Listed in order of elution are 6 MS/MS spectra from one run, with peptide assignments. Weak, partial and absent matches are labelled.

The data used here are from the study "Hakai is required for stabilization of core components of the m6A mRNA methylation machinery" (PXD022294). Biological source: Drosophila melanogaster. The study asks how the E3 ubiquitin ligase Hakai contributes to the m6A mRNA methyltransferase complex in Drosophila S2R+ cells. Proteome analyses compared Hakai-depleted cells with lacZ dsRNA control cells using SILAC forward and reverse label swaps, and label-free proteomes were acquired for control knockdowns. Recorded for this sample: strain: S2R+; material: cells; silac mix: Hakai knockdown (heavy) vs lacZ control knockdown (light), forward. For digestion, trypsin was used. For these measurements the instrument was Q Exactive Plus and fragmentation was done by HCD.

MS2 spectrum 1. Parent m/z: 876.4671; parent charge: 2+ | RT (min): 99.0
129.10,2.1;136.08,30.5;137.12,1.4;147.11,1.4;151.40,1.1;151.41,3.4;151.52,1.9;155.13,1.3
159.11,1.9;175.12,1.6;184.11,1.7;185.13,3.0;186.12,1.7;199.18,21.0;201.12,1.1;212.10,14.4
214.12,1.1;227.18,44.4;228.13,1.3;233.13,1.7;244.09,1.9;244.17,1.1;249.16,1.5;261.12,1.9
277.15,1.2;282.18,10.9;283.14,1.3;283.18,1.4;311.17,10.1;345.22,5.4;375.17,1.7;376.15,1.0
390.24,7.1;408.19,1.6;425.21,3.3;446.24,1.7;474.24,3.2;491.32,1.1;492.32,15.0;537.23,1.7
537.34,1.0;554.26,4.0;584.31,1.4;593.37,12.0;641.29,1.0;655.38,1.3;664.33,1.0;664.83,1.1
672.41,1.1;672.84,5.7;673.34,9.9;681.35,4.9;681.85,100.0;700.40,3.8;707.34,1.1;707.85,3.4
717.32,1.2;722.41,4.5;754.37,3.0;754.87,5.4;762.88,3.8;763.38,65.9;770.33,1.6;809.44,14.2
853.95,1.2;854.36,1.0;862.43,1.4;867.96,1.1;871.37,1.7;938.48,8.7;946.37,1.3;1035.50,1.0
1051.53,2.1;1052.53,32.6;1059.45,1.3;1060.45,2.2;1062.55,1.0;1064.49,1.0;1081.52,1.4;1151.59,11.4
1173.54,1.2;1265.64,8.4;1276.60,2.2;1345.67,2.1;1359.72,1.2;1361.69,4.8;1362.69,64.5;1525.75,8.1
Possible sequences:
* LLYPNVNESETPLPR(+10) [99%]
Modifications: a heavy SILAC label on R15; Chemical formula: C72[13C]6H124N16[15N]4O25
Identified fragments: 136.08: immonium Y | 184.11: internal PN-CO | 185.13: y_1 | 186.12: internal NV-CO | 199.18: a_2 | 212.10: internal PN | 214.12: internal NV | 227.18: b_2 | 233.13: internal YP-CO | 244.09: internal NE | 249.16: internal LY-CO | 261.12: internal YP | 277.15: internal LY | 282.18: y_2 | 311.17: internal PNV | 375.17: internal YPN | 390.24: b_3 | 425.21: internal PNVN | 474.24: internal YPNV | 492.32: y_4 | 554.26: internal PNVNE | 584.31: b_5-NH3 | 593.37: y_5 | 641.29: internal PNVNES | 672.41: a_6 | 672.84: y_12-H2O++ | 673.34: y_12-NH3++ | 681.85: y_12++ | 700.40: b_6 | 722.41: y_6 | 754.37: y_13-H2O++ | 754.87: y_13-NH3++ | 763.38: y_13++ | 809.44: y_7 | 867.96: precursor-NH3++ | 938.48: y_8 | 1035.50: y_9-NH3 | 1052.53: y_9 | 1151.59: y_10 | 1265.64: y_11 | 1345.67: y_12-NH3 | 1362.69: y_12 | 1525.75: y_13

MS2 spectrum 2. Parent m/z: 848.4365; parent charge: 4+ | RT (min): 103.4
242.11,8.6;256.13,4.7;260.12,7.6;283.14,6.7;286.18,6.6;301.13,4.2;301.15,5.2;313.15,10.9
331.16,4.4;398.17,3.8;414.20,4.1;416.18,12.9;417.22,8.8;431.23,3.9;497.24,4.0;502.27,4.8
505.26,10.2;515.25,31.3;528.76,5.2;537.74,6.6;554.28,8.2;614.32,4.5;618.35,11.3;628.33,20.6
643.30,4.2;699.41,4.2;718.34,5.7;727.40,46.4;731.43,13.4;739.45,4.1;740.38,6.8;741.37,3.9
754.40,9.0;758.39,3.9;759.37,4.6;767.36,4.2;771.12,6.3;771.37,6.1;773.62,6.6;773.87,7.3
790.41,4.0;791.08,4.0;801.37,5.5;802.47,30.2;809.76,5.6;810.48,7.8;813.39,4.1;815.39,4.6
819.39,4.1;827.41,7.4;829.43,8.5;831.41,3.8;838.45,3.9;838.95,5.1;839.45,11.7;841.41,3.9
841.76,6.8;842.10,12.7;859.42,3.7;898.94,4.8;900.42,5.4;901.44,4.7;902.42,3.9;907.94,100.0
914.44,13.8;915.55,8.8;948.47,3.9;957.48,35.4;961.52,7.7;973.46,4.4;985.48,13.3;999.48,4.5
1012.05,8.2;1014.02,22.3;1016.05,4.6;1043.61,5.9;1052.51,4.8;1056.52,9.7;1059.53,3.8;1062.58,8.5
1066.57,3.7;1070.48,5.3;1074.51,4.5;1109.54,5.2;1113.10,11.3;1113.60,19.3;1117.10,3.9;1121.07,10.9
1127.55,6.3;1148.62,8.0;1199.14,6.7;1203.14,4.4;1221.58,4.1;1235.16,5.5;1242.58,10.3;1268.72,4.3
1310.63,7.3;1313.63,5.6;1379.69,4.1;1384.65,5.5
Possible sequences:
* SATATTNATTATATTTNLTTHSPQQIALLSAAEK with an M+3 precursor [90%]
Modifications: none; Chemical formula: C141H239N41O55
Identified fragments: 242.11: b_3-H2O | 260.12: b_3 | 313.15: b_4-H2O | 331.16: b_4 | 414.20: b_5-H2O | 505.26: y_5 | 515.25: b_6-H2O | 618.35: y_6 | 718.34: b_8 | 731.43: y_7 | 801.37: b_9-H2O | 802.47: y_8 | 819.39: b_9 | 838.95: y_16-H2O++ | 839.45: y_16-NH3++ | 902.42: b_10-H2O | 915.55: y_9 | 961.52: y_18++ | 973.46: b_11-H2O | 1012.05: y_19++ | 1043.61: y_10 | 1062.58: y_20++ | 1074.51: b_12-H2O | 1113.10: y_21++ | 1113.60: y_21++ M+1 | 1148.62: y_22++ | 1199.14: y_23++ | 1268.72: y_12

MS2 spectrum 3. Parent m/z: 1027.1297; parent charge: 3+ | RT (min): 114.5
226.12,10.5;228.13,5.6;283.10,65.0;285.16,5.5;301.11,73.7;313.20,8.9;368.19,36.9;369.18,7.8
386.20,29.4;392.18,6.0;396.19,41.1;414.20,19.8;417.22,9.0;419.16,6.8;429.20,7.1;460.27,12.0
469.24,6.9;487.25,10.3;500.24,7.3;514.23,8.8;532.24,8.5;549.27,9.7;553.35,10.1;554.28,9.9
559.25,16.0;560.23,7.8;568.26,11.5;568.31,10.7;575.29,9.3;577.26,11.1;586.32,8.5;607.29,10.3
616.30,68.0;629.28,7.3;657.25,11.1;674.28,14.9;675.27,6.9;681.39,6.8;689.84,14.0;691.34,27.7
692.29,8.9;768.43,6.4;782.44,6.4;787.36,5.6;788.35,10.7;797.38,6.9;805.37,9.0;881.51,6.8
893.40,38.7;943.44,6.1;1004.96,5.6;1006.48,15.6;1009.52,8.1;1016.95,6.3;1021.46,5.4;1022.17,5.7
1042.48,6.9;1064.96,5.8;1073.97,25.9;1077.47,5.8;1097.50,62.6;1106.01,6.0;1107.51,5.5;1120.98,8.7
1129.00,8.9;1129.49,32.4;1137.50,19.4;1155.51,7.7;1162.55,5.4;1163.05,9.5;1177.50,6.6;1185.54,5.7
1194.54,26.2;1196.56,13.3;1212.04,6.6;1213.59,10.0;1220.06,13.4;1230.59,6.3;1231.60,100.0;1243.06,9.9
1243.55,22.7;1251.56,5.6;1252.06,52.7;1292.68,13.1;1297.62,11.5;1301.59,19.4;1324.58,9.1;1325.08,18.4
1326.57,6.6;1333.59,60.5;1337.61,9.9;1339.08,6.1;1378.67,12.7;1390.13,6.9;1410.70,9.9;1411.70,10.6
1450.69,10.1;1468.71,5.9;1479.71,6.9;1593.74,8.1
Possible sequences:
* EGNLYDIQNM(ox)YENTFPQISDHHFDK(+8) [99%]
Modifications: oxidation on M10 and a heavy SILAC label on K25; Chemical formula: C129[13C]6H191N33[15N]2O46S
Identified fragments: 226.12: internal PQ | 228.13: internal NL | 283.10: b_3-H2O | 285.16: internal GNL | 301.11: b_3 | 386.20: a_4 | 392.18: internal LYD | 396.19: b_4-H2O | 414.20: b_4 | 417.22: y_3 | 549.27: a_5 | 554.28: y_4 | 559.25: b_5-H2O | 560.23: b_5-NH3 | 577.26: b_5 | 607.29: y_10-H2O++ | 616.30: y_10++ | 674.28: b_6-H2O | 675.27: b_6-NH3 | 689.84: y_11++ | 691.34: y_5 | 692.29: b_6 | 787.36: b_7-H2O | 788.35: b_7-NH3 | 797.38: y_13++ | 805.37: b_7 | 893.40: y_7 | 943.44: y_15++ | 1006.48: y_8 | 1016.95: y_16++ | 1021.46: precursor-NH3+++ | 1064.96: y_17-H2O++ | 1073.97: y_17++ | 1129.00: y_18-H2O++ | 1129.49: y_18-NH3++ | 1162.55: y_19-CH4SO++ | 1163.05: y_19-CH4SO++ M+1 | 1185.54: y_19-H2O++ | 1194.54: y_19++ | 1213.59: y_10-H2O | 1220.06: y_20-CH4SO++ | 1231.60: y_10 | 1243.06: y_20-H2O++ | 1243.55: y_20-NH3++ | 1252.06: y_20++ | 1301.59: y_21-CH4SO++ | 1324.58: y_21-H2O++ | 1325.08: y_21-NH3++ | 1333.59: y_21++ | 1378.67: y_11 | 1390.13: y_22++ | 1479.71: y_12 | 1593.74: y_13

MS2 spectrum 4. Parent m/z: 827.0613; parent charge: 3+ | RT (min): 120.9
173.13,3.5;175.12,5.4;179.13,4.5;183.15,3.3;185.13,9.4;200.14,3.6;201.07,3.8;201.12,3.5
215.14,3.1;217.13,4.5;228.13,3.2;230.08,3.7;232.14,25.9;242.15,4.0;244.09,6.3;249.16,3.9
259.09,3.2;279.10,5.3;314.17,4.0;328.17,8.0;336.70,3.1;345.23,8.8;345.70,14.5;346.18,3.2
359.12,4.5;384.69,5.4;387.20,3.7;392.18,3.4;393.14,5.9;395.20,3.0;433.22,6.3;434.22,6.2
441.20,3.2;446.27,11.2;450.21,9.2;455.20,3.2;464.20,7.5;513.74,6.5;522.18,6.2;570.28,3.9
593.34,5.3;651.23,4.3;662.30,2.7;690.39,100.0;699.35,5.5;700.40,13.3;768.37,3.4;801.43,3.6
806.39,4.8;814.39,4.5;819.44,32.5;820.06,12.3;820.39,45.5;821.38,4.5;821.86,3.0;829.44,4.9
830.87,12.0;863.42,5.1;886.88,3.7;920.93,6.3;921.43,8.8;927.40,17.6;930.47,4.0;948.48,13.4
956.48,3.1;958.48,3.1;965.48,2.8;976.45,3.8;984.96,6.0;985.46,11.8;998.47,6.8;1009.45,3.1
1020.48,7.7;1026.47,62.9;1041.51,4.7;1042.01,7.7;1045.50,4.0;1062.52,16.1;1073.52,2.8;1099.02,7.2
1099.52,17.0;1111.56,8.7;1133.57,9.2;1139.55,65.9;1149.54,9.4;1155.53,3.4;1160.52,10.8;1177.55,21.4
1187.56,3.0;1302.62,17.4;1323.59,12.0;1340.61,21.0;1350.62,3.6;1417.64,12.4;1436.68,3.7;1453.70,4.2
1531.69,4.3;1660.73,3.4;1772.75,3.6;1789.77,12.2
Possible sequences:
* (ac)-TSRPNTC(nem)VIYDNEEPFTIGR [70%]
Identified fragments: 175.12: y_1 | 215.14: internal TI | 230.08: internal DN | 232.14: y_2 | 244.09: internal NE | 259.09: internal EE | 279.10: internal YD | 328.17: internal PFT-H2O | 336.70: y_6-H2O++ | 345.23: y_3 | 345.70: y_6++ | 346.18: internal PFT | 359.12: internal DNE | 387.20: b_3 | 392.18: internal IYD | 393.14: internal YDN | 446.27: y_4 | 455.20: b_7-H2O++ | 464.20: b_7++ | 513.74: b_8++ | 522.18: internal YDNE | 570.28: b_9++ | 593.34: y_5 | 662.30: y_11-NH3++ | 690.39: y_6 | 699.35: b_6 | 801.43: y_7-H2O | 819.44: y_7 | 821.38: precursor-NH3+++ | 821.86: b_13-H2O++ | 830.87: b_13++ | 886.88: b_14-NH3++ | 927.40: b_7 | 930.47: y_8-H2O | 948.48: y_8 | 998.47: a_8 | 1009.45: b_8-NH3 | 1026.47: b_8 | 1045.50: y_9-NH3 | 1062.52: y_9 | 1111.56: a_9 | 1139.55: b_9 | 1160.52: y_10-NH3 | 1177.55: y_10 | 1302.62: b_10 | 1323.59: y_11-NH3 | 1340.61: y_11 | 1417.64: b_11 | 1436.68: y_12-NH3 | 1453.70: y_12 | 1531.69: b_12 | 1660.73: b_13 | 1772.75: b_14-NH3 | 1789.77: b_14

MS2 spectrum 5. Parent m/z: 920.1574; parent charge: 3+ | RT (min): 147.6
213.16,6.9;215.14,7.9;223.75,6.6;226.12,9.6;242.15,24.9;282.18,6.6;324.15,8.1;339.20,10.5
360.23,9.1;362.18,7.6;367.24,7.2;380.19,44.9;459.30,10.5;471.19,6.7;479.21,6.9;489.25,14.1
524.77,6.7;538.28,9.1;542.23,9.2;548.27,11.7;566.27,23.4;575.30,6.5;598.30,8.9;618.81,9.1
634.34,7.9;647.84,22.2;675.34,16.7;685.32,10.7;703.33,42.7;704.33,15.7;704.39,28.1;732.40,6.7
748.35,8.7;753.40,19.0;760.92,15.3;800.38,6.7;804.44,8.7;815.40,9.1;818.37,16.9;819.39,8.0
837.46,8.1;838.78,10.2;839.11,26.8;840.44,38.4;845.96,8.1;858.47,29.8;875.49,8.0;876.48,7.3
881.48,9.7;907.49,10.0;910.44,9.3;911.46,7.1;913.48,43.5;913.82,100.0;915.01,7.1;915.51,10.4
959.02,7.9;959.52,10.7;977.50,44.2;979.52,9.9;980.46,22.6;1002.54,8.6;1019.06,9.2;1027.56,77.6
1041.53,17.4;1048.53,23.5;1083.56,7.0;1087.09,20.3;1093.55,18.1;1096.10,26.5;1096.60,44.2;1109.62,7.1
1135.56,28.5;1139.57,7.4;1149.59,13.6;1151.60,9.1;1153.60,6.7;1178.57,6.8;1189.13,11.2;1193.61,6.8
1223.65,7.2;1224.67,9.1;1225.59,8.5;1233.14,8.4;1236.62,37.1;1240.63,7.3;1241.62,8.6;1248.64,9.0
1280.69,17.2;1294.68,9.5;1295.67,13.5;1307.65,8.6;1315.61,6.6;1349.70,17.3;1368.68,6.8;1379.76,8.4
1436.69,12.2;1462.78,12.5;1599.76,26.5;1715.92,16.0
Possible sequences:
* ELHWHPQLPGVLLSTAHSGFNIFR with an M+2 precursor [99%]
Modifications: none; Chemical formula: C129H190N36O32
Identified fragments: 213.16: internal VL | 215.14: a_2 | 226.12: internal PQ | 242.15: internal QL | 324.15: internal HW | 339.20: internal PQL | 362.18: b_3-H2O | 367.24: internal LPGV | 380.19: b_3 | 489.25: y_8++ | 524.77: y_9++ | 538.28: a_4 | 548.27: b_4-H2O | 566.27: b_4 | 575.30: y_10++ | 598.30: b_10++ | 618.81: y_11++ | 647.84: b_11++ | 675.34: a_5 | 685.32: b_5-H2O | 703.33: b_5 | 704.39: b_12++ | 753.40: y_6 | 760.92: b_13++ | 800.38: b_6 | 804.44: b_14++ | 838.78: y_22+++ | 839.11: y_22+++ M+1 | 840.44: y_7 | 845.96: b_15-H2O++ | 858.47: y_16++ | 881.48: b_16-H2O++ | 910.44: b_7-H2O | 913.48: precursor-H2O+++ | 913.82: precursor-NH3+++ | 915.01: y_17++ | 915.51: y_17++ M+1 | 959.02: b_17++ | 959.52: b_17++ M+1 | 977.50: y_8 | 1002.54: b_18++ | 1019.06: y_19-NH3++ | 1027.56: y_19++ | 1041.53: b_8 | 1048.53: y_9 | 1087.09: y_20-H2O++ | 1096.10: y_20++ | 1096.60: y_20++ M+1 | 1178.57: b_10-NH3 | 1189.13: y_21++ | 1236.62: y_11 | 1294.68: b_11 | 1295.67: b_11 M+1 | 1349.70: y_12 | 1462.78: y_13 | 1715.92: y_16

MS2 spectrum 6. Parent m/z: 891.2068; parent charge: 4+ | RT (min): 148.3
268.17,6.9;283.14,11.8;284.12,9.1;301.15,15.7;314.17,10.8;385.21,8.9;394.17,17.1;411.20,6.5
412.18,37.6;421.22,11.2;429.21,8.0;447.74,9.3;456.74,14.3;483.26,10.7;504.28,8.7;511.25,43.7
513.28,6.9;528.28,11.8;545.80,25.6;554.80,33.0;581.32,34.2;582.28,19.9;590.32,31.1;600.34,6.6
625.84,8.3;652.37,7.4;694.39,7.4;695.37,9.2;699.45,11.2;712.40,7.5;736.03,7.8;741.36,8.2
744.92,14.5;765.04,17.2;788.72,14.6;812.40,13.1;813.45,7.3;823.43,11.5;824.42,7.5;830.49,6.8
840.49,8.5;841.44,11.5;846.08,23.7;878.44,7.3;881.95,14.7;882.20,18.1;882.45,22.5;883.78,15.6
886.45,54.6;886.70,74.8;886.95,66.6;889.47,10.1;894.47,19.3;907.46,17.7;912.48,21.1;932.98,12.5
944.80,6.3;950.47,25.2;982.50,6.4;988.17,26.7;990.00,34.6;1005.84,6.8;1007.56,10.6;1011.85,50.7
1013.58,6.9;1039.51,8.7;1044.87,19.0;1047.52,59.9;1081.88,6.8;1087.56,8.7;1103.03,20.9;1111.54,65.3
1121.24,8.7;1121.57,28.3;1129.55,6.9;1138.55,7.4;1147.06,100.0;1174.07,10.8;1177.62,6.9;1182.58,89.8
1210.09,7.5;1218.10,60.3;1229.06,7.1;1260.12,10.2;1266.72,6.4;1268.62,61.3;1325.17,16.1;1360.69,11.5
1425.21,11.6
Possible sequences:
* QATQVALEALTAAAQDNSSSDEKFRNDLLNIAR with an M+1 precursor [99%]
Modifications: none; Chemical formula: C149H246N46O55
Identified fragments: 283.14: b_3-H2O | 284.12: b_3-NH3 | 301.15: b_3 | 314.17: internal ALE | 385.21: internal ALEA | 411.20: b_4-H2O | 412.18: b_4-NH3 | 429.21: b_4 | 511.25: b_5-NH3 | 528.28: b_5 | 582.28: b_6-NH3 | 694.39: b_7-H2O | 695.37: b_7-NH3 | 699.45: y_6 | 712.40: b_7 | 741.36: y_19+++ | 744.92: y_12++ | 765.04: y_20+++ | 788.72: y_21+++ | 812.40: y_22+++ | 813.45: a_8 | 823.43: b_8-H2O | 824.42: b_8-NH3 | 841.44: b_8 | 846.08: y_23+++ | 878.44: b_25+++ | 883.78: y_24+++ | 886.45: precursor-H2O++++ | 886.70: precursor-NH3++++ | 886.95: precursor-NH3++++ M+1 | 889.47: y_15++ | 894.47: b_9-H2O | 907.46: y_25+++ | 912.48: b_9 | 932.98: y_16++ | 950.47: y_26+++ | 988.17: y_27+++ | 990.00: y_17++ | 1007.56: b_10-H2O | 1011.85: y_28+++ | 1044.87: y_29+++ | 1047.52: y_18++ | 1087.56: y_30+++ | 1103.03: y_19-NH3++ | 1111.54: y_19++ | 1121.24: y_31+++ | 1121.57: y_31+++ M+1 | 1138.55: y_20-NH3++ | 1147.06: y_20++ | 1174.07: y_21-NH3++ | 1182.58: y_21++ | 1218.10: y_22++ | 1260.12: y_23-NH3++ | 1268.62: y_23++ | 1325.17: y_24++ | 1360.69: y_25++ | 1425.21: y_26++